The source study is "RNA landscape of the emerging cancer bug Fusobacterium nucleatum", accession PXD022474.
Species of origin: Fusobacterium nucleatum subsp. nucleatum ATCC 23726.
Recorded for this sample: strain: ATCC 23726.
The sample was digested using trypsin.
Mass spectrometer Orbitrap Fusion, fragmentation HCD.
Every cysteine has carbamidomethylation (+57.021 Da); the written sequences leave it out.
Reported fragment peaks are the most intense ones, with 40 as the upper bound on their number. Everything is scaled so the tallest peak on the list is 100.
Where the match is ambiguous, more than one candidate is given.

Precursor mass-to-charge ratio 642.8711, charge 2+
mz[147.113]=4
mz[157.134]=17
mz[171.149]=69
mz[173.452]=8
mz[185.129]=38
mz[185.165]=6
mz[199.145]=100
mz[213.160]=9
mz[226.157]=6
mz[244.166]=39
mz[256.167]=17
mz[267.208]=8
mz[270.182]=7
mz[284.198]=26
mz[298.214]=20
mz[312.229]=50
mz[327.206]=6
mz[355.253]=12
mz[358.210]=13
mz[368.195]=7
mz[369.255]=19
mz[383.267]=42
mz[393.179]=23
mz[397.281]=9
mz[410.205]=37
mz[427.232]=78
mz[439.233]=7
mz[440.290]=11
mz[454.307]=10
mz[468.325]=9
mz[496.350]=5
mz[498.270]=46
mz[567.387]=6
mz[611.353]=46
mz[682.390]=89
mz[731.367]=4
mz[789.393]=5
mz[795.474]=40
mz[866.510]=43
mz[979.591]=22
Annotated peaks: -
Assignment: not identified
Observed mass: 1283.728 Da